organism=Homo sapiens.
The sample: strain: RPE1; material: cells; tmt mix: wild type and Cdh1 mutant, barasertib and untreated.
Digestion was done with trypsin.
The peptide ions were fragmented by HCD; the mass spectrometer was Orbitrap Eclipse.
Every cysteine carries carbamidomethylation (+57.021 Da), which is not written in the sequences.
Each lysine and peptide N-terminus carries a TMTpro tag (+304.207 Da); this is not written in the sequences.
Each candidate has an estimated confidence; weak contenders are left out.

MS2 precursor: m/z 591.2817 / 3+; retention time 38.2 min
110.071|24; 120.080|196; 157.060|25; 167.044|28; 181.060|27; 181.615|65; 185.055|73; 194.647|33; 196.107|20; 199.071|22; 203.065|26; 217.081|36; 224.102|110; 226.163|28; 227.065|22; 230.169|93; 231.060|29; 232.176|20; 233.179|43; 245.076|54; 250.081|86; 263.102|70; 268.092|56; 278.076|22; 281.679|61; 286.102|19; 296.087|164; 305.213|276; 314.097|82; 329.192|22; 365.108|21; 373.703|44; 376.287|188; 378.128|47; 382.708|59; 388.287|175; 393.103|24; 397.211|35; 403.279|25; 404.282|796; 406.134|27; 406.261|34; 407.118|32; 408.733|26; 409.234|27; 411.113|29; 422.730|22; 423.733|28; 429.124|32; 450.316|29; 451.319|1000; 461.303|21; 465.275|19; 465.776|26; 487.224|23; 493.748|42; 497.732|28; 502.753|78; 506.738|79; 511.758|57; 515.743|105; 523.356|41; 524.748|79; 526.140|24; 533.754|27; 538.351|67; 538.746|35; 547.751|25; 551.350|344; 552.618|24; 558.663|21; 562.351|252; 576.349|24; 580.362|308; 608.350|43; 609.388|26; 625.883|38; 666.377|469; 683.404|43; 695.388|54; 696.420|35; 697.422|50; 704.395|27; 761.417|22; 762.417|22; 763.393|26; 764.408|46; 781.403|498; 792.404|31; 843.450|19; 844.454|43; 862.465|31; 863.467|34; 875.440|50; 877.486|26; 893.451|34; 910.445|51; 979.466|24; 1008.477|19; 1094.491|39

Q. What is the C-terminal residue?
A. K, that is, lysine.

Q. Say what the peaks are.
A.
451.319 → y1 +K
226.163 → y1²⁺
580.362 → y2 +E
695.388 → y3 +D
404.282 → b1 +V
551.350 → b2 +F
666.377 → b3 +D
781.403 → b4 +D
910.445 → b5 +E
562.351 → y2-H2O
281.679 → y2-H2O²⁺
764.408 → y4-H3PO4
382.708 → y4-H3PO4²⁺
893.451 → y5-H3PO4
1008.477 → y6-H3PO4
763.393 → b4-H2O
979.466 → b6-H3PO4
1094.491 → b7-H3PO4
376.287 → a1
523.356 → a2
203.065 → internal DD-CO
217.081 → internal DE-CO
227.065 → internal DE-H2O
231.060 → internal DD
245.076 → internal DE
263.102 → internal FD
378.128 → internal FDD
120.080 → Imm-F
305.213 → intact tag

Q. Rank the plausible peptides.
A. VFDDES(+79.97)DEK (confidence 0.99)

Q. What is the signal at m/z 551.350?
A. You are looking at b2 at m/z 551.350, which corresponds to the first 2 residues (VF), charge 1+.

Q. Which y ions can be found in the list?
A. y1, y2 and y3.

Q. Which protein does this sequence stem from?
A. 17S U2 SnRNP complex component HTATSF1 (HTATSF1, O43719), residues 637 to 645.

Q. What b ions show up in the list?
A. b1, b2, b3, b4 and b5.